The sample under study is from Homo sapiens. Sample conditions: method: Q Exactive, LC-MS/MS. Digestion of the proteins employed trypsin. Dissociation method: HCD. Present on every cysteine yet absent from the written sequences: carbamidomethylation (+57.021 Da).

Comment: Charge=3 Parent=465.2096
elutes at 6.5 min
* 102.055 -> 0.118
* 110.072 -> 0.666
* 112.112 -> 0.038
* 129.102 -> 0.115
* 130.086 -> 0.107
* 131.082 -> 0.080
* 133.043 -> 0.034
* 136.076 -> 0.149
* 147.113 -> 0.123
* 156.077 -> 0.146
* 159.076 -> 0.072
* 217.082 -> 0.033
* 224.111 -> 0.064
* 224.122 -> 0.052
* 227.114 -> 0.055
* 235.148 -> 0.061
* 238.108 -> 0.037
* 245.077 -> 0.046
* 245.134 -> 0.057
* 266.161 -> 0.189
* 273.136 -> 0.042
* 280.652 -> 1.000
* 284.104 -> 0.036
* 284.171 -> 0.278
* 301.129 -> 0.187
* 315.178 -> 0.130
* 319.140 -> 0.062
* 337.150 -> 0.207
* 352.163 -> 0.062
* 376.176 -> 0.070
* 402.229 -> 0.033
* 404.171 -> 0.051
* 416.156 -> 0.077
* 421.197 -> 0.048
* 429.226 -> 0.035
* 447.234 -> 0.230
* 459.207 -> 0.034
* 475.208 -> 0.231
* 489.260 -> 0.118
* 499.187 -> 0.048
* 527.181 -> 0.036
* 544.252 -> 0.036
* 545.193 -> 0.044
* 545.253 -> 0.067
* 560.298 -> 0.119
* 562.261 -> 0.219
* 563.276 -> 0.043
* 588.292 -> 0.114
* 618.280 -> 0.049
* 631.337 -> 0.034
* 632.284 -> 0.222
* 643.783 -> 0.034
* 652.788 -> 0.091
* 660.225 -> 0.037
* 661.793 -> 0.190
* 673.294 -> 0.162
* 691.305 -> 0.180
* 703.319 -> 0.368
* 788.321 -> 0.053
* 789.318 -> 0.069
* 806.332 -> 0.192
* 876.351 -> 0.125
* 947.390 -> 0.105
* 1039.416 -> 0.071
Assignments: 147.11 (y1 +K), 284.17 (y2 +H), 447.23 (y3 +Y), 224.12 (y3^2), 562.26 (y4 +N(deam)), 691.31 (y5 +E), 806.33 (y6 +D), 618.28 (y9^2 +RCL), 661.79 (y10^2 +S), 159.08 (b2 +AS), 315.18 (b3 +R), 475.21 (b4 +C), 238.11 (b4^2), 588.29 (b5 +L), 703.32 (b6 +D), 352.16 (b6^2), 947.39 (b8 +EN(deam)), 129.10 (y1-18), 130.09 (y1-17), 266.16 (y2-18), 429.23 (y3-18), 544.25 (y4-18), 673.29 (y5-18), 337.15 (y5-18^2), 788.32 (y6-18), 652.79 (y10-18^2), 131.08 (a2), 560.30 (a5), 459.21 (precursor-18^3), 217.08 (internal DE-28), 245.08 (internal DE), 273.14 (internal YH-28), 301.13 (internal YH), 404.17 (internal SRC), 416.16 (internal N(deam)YH), 545.25 (internal RCLD), 102.06 (imm(E)), 110.07 (imm(H)), 133.04 (imm(C(cam))), 136.08 (imm(Y))
Best hit: ASRCLDEN(deam)YHK, probability 99%
PTMs: deamidation on N8
Formula: C57H88N18O21S
Calculated monoisotopic mass: 1392.6092 Da
Matched intensity: 68%
Bond coverage: 10 of 10
Protein's organism: Homo sapiens
Measured neutral mass: 1392.607 Da